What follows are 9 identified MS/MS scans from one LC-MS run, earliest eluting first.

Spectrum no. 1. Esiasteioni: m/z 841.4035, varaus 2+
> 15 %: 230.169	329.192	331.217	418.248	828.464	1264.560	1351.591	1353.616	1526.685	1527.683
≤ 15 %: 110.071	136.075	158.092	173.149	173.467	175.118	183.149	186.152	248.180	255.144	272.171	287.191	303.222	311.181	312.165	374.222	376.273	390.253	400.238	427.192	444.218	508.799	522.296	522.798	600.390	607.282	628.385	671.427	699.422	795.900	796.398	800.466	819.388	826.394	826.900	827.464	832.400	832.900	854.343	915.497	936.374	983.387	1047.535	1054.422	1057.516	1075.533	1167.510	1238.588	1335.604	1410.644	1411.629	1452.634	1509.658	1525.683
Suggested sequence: (+229.16)-TSPIAESC(+57.02)YDGPR (99%)
Molecular formula: C68[13C]4H113N18[15N]O25S; Calculated mass: 1680.7980 Da; Order not shown by the fragments: none
Peak assignments: 175.118 = y1, 272.171 = y2, 329.192 = y3, 444.218 = y4, 607.282 = y5, 854.343 = y7, 983.387 = y8, 1054.422 = y9, 1167.510 = y10, 1264.560 = y11, 1351.591 = y12, 331.217 = b1, 418.248 = b2, 628.385 = b4, 699.422 = b5, 828.464 = b6, 915.497 = b7, 1075.533 = b8, 1238.588 = b9, 1353.616 = b10, 1410.644 = b11, 158.092 = y1-NH3, 255.144 = y2-NH3, 311.181 = y3-H2O, 312.165 = y3-NH3, 427.192 = y4-NH3, 400.238 = b2-H2O, 1057.516 = b8-H2O, 1335.604 = b10-H2O, 303.222 = a1, 390.253 = a2, 600.390 = a4, 671.427 = a5, 800.466 = a6, 1047.535 = a8, 832.400 = prec-H2O^2, 136.075 = immonium Y, 230.169 = cleaved tag, 832.900 = prec-H2O^2 M+1

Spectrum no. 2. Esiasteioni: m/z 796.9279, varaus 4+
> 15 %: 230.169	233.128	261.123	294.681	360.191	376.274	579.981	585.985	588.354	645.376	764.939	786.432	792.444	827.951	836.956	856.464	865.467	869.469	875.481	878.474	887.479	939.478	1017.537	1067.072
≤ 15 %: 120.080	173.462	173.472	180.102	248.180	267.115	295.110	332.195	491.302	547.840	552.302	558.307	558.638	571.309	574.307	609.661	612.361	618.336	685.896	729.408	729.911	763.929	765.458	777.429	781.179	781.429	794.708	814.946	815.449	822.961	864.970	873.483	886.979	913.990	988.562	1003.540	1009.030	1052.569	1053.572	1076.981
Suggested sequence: (+229.16)-K(+229.16)LHQEEFSNTTPYVIM(+15.99)FGPDK(+229.16) (99%)
Molecular formula: C137[13C]12H229N30[15N]3O41S; Calculated mass: 3183.6883 Da; Order not shown by the fragments: K1-E5, P12-Y13
Peak assignments: 376.274 = y1, 491.302 = y2, 588.354 = y3, 294.681 = y3^2, 645.376 = y4, 792.444 = y5, 939.478 = y6, 1052.569 = y7, 547.840 = b5^2, 612.361 = b6^2, 685.896 = b7^2, 729.408 = b8^2, 786.432 = b9^2, 836.956 = b10^2, 558.307 = b10^3, 887.479 = b11^2, 1017.537 = b13^2, 1067.072 = b14^2, 875.481 = y6-CH4SO, 988.562 = y7-CH4SO, 777.429 = b9-H2O^2, 827.951 = b10-H2O^2, 878.474 = b11-H2O^2, 1009.030 = b13-NH3^2, 233.128 = internal-PY-CO, 261.123 = internal-PY, 267.115 = internal-M(+15.99)F-CO, 295.110 = internal-M(+15.99)F, 360.191 = internal-PYV, 120.080 = immonium F, 230.169 = cleaved tag, 558.638 = b10^3 M+1, 729.911 = b8^2 M+1, 1053.572 = y7 M+1

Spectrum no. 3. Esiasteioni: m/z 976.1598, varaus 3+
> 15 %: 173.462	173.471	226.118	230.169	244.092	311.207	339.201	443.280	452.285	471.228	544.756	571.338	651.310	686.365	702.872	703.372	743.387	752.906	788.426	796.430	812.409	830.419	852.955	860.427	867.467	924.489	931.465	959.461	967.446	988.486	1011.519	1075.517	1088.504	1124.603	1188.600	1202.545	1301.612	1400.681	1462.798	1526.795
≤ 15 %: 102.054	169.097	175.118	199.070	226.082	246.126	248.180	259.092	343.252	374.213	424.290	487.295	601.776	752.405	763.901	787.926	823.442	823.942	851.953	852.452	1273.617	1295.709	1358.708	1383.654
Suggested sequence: (+229.16)-NVQDGSEENVVPAGLISGAPM(+15.99)ELQAR (99%)
Molecular formula: C120[13C]4H205N34[15N]O44S; Calculated mass: 2925.4705 Da; Order not shown by the fragments: N1-V2, P12-A13, G14-L15, P20-E22, Q24-A25
Peak assignments: 175.118 = y1, 374.213 = y3, 487.295 = y4, 860.427 = y7, 931.465 = y8, 988.486 = y9, 1075.517 = y10, 1188.600 = y11, 1358.708 = y13, 1526.795 = y15, 763.901 = y15^2, 443.280 = b2, 571.338 = b3, 686.365 = b4, 743.387 = b5, 830.419 = b6, 959.461 = b7, 1088.504 = b8, 1202.545 = b9, 1301.612 = b10, 1400.681 = b11, 796.430 = y7-CH4SO, 867.467 = y8-CH4SO, 924.489 = y9-CH4SO, 1011.519 = y10-CH4SO, 1124.603 = y11-CH4SO, 1462.798 = y15-CH4SO, 812.409 = b6-H2O, 1383.654 = b11-NH3, 1273.617 = a10, 169.097 = internal-PA, 226.118 = internal-PAG, 244.092 = internal-QD, 259.092 = internal-EE, 339.201 = internal-PAGL, 452.285 = internal-PAGLI, 102.054 = immonium E, 230.169 = cleaved tag

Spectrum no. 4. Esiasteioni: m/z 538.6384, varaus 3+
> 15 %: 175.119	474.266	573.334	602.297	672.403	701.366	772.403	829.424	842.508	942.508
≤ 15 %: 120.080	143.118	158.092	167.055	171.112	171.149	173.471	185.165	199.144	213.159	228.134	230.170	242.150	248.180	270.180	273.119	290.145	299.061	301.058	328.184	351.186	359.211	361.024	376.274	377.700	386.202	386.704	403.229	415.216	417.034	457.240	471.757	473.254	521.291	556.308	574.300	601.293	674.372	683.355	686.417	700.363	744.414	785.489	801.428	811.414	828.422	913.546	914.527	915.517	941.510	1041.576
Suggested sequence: (+229.16)-EGGEVAGIVVALDR (99%)
Molecular formula: C67[13C]4H121N18[15N]O23; Calculated mass: 1612.8987 Da; Order not shown by the fragments: none
Peak assignments: 175.119 = y1, 290.145 = y2, 403.229 = y3, 474.266 = y4, 573.334 = y5, 672.403 = y6, 785.489 = y7, 842.508 = y8, 913.546 = y9, 359.211 = b1, 473.254 = b3, 602.297 = b4, 701.366 = b5, 772.403 = b6, 829.424 = b7, 942.508 = b8, 1041.576 = b9, 158.092 = y1-NH3, 273.119 = y2-NH3, 386.202 = y3-NH3, 457.240 = y4-NH3, 556.308 = y5-NH3, 683.355 = b5-H2O, 811.414 = b7-H2O, 574.300 = a4, 801.428 = a7, 143.118 = internal-VA-CO, 171.112 = internal-VA, 171.149 = internal-VV-CO, 185.165 = internal-IV-CO, 199.144 = internal-VV, 213.159 = internal-IV, 228.134 = internal-VAG, 242.150 = internal-AGI, 270.180 = internal-GIV, 230.170 = cleaved tag

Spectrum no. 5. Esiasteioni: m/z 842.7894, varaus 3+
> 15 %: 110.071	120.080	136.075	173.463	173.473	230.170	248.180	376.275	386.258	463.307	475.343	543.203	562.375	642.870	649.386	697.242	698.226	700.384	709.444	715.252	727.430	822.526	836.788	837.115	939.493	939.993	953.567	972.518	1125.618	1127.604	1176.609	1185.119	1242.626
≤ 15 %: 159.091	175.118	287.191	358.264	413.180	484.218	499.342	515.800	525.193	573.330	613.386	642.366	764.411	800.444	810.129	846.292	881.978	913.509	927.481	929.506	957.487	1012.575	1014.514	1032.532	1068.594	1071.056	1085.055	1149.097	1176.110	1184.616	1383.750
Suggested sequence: (+229.16)-GVLNNWVDDK(+229.16)YDWSK(+229.16) (99%)
Molecular formula: C108[13C]12H179N24[15N]3O32; Calculated mass: 2525.3523 Da; Order not shown by the fragments: none
Peak assignments: 376.275 = y1, 463.307 = y2, 649.386 = y3, 764.411 = y4, 927.481 = y5, 642.870 = y6^2, 700.384 = y7^2, 957.487 = y11^2, 1014.514 = y12^2, 1071.056 = y13^2, 287.191 = b1, 386.258 = b2, 499.342 = b3, 613.386 = b4, 727.430 = b5, 913.509 = b6, 1012.575 = b7, 1127.604 = b8, 1242.626 = b9, 800.444 = b10^2, 881.978 = b11^2, 939.493 = b12^2, 1032.532 = b13^2, 358.264 = a2, 836.788 = prec-H2O^3, 837.115 = prec-NH3^3, 136.075 = immonium Y, 159.091 = immonium W, 230.170 = cleaved tag, 939.993 = b12^2 M+1

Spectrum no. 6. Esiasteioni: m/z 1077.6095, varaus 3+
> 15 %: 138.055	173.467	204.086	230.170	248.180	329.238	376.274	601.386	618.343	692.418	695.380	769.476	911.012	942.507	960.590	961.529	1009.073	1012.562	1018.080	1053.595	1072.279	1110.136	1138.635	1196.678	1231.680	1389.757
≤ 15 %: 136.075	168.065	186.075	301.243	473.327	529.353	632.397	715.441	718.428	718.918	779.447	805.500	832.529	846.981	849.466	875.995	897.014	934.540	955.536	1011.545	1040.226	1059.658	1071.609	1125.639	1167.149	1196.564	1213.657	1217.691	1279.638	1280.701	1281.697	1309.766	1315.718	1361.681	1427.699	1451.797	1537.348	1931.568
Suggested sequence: (+229.16)-VLSYIESGK(+229.16)QEGATIALGGEPAPQK(+229.16) (99%)
Molecular formula: C136[13C]12H243N32[15N]3O44; Calculated mass: 3229.8167 Da; Order not shown by the fragments: L2-S3, S7-K9, Q10-E11, G12-A13, P21-A22, P23-Q24
Peak assignments: 376.274 = y1, 601.386 = y3, 769.476 = y5, 955.536 = y7, 1012.562 = y8, 1125.639 = y9, 1196.678 = y10, 1309.766 = y11, 1213.657 = y20^2, 1451.797 = y24^2, 329.238 = b1, 529.353 = b3, 692.418 = b4, 805.500 = b5, 934.540 = b6, 718.428 = b9^2, 846.981 = b11^2, 911.012 = b13^2, 961.529 = b14^2, 1018.080 = b15^2, 1053.595 = b16^2, 1110.136 = b17^2, 1138.635 = b18^2, 1167.149 = b19^2, 1231.680 = b20^2, 1315.718 = b22^2, 1009.073 = b15-H2O^2, 301.243 = a1, 1071.609 = prec-H2O^3, 136.075 = immonium Y, 230.170 = cleaved tag

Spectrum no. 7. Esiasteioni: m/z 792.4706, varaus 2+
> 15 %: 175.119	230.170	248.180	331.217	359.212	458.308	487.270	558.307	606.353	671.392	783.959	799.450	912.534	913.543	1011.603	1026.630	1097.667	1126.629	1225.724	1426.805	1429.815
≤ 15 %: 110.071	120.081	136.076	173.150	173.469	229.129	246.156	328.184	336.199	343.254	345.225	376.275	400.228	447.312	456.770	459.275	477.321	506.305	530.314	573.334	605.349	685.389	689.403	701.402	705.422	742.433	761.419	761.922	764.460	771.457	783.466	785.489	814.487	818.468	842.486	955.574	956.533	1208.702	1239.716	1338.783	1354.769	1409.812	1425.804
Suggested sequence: (+229.16)-EQALQLVDLVAR (99%)
Molecular formula: C67[13C]4H123N18[15N]O21; Calculated mass: 1582.9245 Da; Order not shown by the fragments: none
Peak assignments: 175.119 = y1, 246.156 = y2, 345.225 = y3, 458.308 = y4, 573.334 = y5, 785.489 = y7, 913.543 = y8, 1026.630 = y9, 1097.667 = y10, 1225.724 = y11, 359.212 = b1, 487.270 = b2, 558.307 = b3, 671.392 = b4, 799.450 = b5, 912.534 = b6, 1011.603 = b7, 1126.629 = b8, 1239.716 = b9, 1338.783 = b10, 1409.812 = b11, 229.129 = y2-NH3, 1208.702 = y11-NH3, 331.217 = a1, 459.275 = a2, 530.314 = a3, 771.457 = a5, 783.466 = prec-H2O^2, 783.959 = prec-NH3^2, 328.184 = internal-LVD, 230.170 = cleaved tag

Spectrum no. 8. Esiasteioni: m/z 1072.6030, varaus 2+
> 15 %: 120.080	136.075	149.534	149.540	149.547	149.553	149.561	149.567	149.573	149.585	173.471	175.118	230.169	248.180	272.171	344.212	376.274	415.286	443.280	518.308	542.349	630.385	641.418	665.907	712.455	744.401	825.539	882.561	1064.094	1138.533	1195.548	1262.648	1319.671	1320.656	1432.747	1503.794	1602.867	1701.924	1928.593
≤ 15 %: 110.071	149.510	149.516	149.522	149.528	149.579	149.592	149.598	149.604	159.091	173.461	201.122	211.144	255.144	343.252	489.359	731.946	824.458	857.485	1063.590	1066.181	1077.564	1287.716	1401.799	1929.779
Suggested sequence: (+229.16)-NVVVALGGQGYLPEVFPR (99%)
Molecular formula: C97[13C]4H159N24[15N]O26; Calculated mass: 2143.1993 Da; Order not shown by the fragments: G8-Q9, G10-Y11, P13-E14, V15-F16
Peak assignments: 175.118 = y1, 272.171 = y2, 518.308 = y4, 744.401 = y6, 857.485 = y7, 1077.564 = y9, 1262.648 = y11, 1319.671 = y12, 1432.747 = y13, 1503.794 = y14, 1602.867 = y15, 1701.924 = y16, 344.212 = b1, 443.280 = b2, 542.349 = b3, 641.418 = b4, 712.455 = b5, 825.539 = b6, 882.561 = b7, 1287.716 = b11, 255.144 = y2-NH3, 415.286 = a2, 1063.590 = prec-H2O^2, 1064.094 = prec-NH3^2, 211.144 = internal-LP, 120.080 = immonium F, 136.075 = immonium Y, 230.169 = cleaved tag

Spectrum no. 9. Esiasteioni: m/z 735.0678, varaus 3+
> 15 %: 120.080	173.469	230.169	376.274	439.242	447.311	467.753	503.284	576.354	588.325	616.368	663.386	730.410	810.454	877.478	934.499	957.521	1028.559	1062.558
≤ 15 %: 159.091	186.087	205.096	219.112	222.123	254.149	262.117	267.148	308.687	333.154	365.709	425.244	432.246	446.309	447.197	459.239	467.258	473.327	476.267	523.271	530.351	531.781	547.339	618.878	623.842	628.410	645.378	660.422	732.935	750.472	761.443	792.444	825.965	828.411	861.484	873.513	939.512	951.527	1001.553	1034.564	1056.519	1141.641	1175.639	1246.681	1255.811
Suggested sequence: (+229.16)-AMALNFGQLAFFSEAK(+229.16) (99%)
Molecular formula: C97[13C]8H161N21[15N]2O26S; Calculated mass: 2202.1913 Da; Order not shown by the fragments: A1-M2
Peak assignments: 376.274 = y1, 447.311 = y2, 576.354 = y3, 663.386 = y4, 810.454 = y5, 957.521 = y6, 1028.559 = y7, 1141.641 = y8, 432.246 = b2, 503.284 = b3, 616.368 = b4, 730.410 = b5, 877.478 = b6, 934.499 = b7, 1062.558 = b8, 1175.639 = b9, 1246.681 = b10, 645.378 = y4-H2O, 792.444 = y5-H2O, 939.512 = y6-H2O, 1034.564 = a8, 186.087 = internal-GQ, 205.096 = internal-FG, 219.112 = internal-AF, 262.117 = internal-NF, 333.154 = internal-FGQ, 447.197 = internal-NFGQ, 120.080 = immonium F, 230.169 = cleaved tag

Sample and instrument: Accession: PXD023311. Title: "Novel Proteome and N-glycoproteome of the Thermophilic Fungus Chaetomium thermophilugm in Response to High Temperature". The sample is from Thermochaetoides thermophila. The sample: strain: CGMCC 3.17990; material: mycelium; medium: CCM medium; time: 3 days growth; temperature: 30, 50 and 55 °C mixed in one TMT set; fraction: 9. The protease used was trypsin. Mass spectrometer: Q Exactive Plus. Fragmentation method: HCD.